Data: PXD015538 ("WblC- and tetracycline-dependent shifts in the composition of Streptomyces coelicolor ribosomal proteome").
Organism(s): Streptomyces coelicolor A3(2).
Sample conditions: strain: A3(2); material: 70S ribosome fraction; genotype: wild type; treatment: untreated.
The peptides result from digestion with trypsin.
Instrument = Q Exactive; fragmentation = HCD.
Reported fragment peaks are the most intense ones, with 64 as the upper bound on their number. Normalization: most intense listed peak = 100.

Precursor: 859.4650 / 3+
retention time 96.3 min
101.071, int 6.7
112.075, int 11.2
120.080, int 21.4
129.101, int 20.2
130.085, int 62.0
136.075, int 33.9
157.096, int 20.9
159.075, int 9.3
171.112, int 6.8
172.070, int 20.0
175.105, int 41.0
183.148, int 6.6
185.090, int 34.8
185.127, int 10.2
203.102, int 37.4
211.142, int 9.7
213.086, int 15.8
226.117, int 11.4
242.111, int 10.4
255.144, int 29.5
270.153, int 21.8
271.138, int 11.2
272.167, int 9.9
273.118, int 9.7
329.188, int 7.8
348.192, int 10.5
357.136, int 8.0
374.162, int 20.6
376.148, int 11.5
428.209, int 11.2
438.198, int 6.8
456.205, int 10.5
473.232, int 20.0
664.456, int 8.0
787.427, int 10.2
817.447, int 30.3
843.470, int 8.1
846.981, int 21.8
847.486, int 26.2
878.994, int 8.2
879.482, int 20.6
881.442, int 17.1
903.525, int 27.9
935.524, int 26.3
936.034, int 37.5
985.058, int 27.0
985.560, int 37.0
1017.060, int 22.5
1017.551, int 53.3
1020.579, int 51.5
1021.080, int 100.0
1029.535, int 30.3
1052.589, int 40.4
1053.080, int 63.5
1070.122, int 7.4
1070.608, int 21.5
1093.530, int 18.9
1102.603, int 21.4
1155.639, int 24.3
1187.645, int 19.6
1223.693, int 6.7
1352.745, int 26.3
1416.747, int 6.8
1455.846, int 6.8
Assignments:
- 272.17: y2+
- 881.44: y7+
- 1093.53: y9+
- 1416.75: y12+
- 843.47: y14++
- 878.99: y15++
- 935.52: y16++
- 1017.06: y17++
- 1052.59: y18++
- 1187.65: y21++
- 203.10: b2+
- 374.16: b4+
- 473.23: b5+
- 255.14: y2-NH3+
- 817.45: y7-CH4SO+
- 1029.54: y9-CH4SO+
- 903.53: y16-CH4SO++
- 985.06: y17-CH4SO++
- 1020.58: y18-CH4SO++
- 1155.64: y21-CH4SO++
- 185.09: b2-H2O+
- 242.11: b3-H2O+
- 357.14: b4-NH3+
- 456.21: b5-NH3+
- 1352.75: b13-H2O+
- 1070.61: b20-H2O++
- 175.11: a2+
- 271.14: internal GNV
- 273.12: internal TGN
- 348.19: internal AYL
- 376.15: internal PDY
- 136.08: immonium Y
- 936.03: y16++ M+1
- 985.56: y17-CH4SO++ M+1
- 1021.08: y18-CH4SO++ M+1
Leading candidate: TTGNVAYLALRPLLPDYVLSM[+15.9949]PR (0.99)
Modifications: oxidation on M21
Explained intensity: 63%
Bond coverage: 11 of 22
From protein: tRNA (adenine(58)-N(1))-methyltransferase TrmI (SCO1651, Q9RJ57)
Organism: Streptomyces coelicolor
Observed mass: 2575.373 Da